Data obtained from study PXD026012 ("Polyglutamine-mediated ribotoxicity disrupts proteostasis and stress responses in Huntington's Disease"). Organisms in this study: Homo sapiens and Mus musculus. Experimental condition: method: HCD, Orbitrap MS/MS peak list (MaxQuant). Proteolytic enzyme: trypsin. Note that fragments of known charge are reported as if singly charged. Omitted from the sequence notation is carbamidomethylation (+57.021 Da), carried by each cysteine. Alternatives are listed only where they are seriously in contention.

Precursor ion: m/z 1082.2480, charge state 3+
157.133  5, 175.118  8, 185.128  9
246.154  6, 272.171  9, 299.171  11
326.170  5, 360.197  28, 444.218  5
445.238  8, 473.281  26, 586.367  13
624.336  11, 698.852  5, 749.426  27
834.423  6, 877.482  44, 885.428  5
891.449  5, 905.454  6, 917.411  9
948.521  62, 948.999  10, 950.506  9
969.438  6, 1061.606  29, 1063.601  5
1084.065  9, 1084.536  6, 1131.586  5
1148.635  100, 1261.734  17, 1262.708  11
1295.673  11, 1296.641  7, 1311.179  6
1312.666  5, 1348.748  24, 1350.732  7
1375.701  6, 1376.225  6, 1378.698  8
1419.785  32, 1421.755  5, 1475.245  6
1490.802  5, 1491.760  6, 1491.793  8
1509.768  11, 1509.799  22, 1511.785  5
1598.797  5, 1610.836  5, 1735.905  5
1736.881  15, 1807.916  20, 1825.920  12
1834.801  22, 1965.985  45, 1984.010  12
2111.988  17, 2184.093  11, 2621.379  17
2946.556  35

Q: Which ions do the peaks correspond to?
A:
  175.118 y1 +R
  246.154 y2 +A
  360.197 y3 +N
  473.281 y4 +I
  586.367 y5 +L
  749.426 y6 +Y
  877.482 y7 +Q
  948.521 y8 +A
  1061.606 y9 +L
  1148.635 y10 +S
  1261.734 y11 +I
  1348.748 y12 +S
  1419.785 y13 +A
  1490.802 y14 +A
  1735.905 y17 +TGS
  2621.379 y26
  1311.179 y26²⁺
  1375.701 y27²⁺ +E
  2946.556 y29 +PV
  185.128 b2 +IA
  299.171 b3 +N
  624.336 b6 +PVE
  1295.673 b13
  698.852 b14²⁺ +T
  1509.799 b15 +I
  1610.836 b16 +T
  834.423 b17²⁺ +G
  1825.920 b19 +SA
  948.999 b20²⁺ +A
  1984.010 b21 +S
  2184.093 b23 +IS
  1378.698 b14-H2O
  1491.793 b15-H2O
  1736.881 b18-H2O
  1807.916 b19-H2O
  1965.985 b21-H2O
  1084.065 b23-NH3²⁺
  1491.760 b30-NH3²⁺
  157.133 a2
  326.170 int. PVE

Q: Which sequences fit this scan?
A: IANPVEGSSGRQVTITGSAASISLAQYLINAR
ID confidence: very high, 99%
Lower-ranked matches: none found

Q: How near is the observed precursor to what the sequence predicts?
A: Theory gives m/z 1082.2477; the error is then +0.3 ppm.

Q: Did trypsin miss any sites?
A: Yes, 1; the enzyme did not cut after R11.

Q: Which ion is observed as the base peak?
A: What appears at m/z 1148.635 is y10, namely the last 10 residues (SLAQYLINAR), charge 1+.

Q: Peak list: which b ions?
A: b2, b3, b6, b13, b14, b15, b16, b17, b19, b20, b21 and b23.